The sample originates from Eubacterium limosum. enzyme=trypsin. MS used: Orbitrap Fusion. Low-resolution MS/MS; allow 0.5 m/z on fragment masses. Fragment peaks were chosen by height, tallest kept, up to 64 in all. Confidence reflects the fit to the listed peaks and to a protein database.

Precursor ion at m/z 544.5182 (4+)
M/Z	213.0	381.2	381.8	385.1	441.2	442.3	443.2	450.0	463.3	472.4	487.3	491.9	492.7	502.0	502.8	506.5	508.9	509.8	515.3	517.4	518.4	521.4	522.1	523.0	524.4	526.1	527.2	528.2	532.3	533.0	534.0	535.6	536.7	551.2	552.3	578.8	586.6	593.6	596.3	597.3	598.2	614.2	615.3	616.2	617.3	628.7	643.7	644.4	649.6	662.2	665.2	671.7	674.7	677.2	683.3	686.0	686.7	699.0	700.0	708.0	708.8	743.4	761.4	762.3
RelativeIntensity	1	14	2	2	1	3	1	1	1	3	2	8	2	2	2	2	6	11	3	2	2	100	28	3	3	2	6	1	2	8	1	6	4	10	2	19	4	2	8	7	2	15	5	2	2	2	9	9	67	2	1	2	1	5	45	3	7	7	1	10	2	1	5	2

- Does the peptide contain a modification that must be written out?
  Yes, specifically carbamidomethylation on C11.

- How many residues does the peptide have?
  19 residues in total.

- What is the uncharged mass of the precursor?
  M = (m/z − 1.00728) × 4 = 2174.044 Da.

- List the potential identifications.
  KTPDGDFKDIC(cam)HPITSSTR (0.99)

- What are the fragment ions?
  b7^2 or y7^2 (381.2), b4 (442.3), b9^2 (502.8), y13^3 (521.4), y5 (551.2), y5+i (552.3), y15^3 (578.8), b6-H2O (596.3), b6 (614.2), b6+i (615.3), y11^2 (643.7), y17^3 (649.6), y18^3 (683.3), y12^2 or b12^2 (708.0)

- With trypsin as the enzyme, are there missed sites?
  Cleavage did not occur after K1 and K8; the total is 2.

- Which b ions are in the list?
  b4, b6 and b9.

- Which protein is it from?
  Putative septation protein SpoVG (spoVG, A0AAC9QTK1), residues 51 to 69.